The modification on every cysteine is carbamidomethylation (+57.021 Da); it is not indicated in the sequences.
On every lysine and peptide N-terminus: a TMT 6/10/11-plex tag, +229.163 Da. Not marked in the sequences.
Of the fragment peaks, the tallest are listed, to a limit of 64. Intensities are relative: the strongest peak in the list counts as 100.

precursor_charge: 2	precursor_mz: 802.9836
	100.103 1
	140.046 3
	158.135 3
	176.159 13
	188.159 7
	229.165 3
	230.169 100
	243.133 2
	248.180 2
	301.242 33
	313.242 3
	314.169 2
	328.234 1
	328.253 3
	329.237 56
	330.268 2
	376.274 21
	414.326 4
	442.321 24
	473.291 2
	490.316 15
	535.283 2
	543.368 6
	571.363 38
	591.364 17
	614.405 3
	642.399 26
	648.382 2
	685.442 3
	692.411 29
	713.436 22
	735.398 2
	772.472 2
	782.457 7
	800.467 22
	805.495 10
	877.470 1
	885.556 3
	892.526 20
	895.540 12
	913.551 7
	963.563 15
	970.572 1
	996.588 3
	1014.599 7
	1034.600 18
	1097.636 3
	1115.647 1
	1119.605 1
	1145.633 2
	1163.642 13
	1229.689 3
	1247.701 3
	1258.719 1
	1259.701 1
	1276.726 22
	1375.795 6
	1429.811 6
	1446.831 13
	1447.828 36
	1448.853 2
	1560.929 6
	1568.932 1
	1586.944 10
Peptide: VLEAASITTNK
Probability correct: 0.99
Modifications: only the fixed ones
Elemental formula: C65[13C]8H127N15[15N]2O22
Precursor error: -1.5 ppm
Matched intensity: 81%
Protein match: glycine hydroxymethyltransferase (NEMVEDRAFT_v1g184037, A7S060)
Position in protein: 389-399
Protein's organism: Nematostella vectensis
Observed mass: 1603.953 Da
Order taken from the database: none
Matched peaks:
376.27,y1
490.32,y2
591.36,y3
692.41,y4
805.50,y5
892.53,y6
963.56,y7
1034.60,y8
1163.64,y9
1276.73,y10
329.24,b1
442.32,b2
571.36,b3
642.40,b4
713.44,b5
800.47,b6
913.55,b7
1014.60,b8
1115.65,b9
1229.69,b10
473.29,y2-17
1145.63,y9-18
1258.72,y10-18
1259.70,y10-17
782.46,b6-18
895.54,b7-18
996.59,b8-18
1097.64,b9-18
301.24,a1
414.33,a2
543.37,a3
614.41,a4
685.44,a5
772.47,a6
885.56,a7
243.13,LE internal
314.17,LEA internal
230.17,whole tag

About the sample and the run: Sample: Nematostella vectensis. The sample: material: decellularized mesoglea (extracellular matrix). Proteins were proteolysed with trypsin. The peptides were measured on Q Exactive.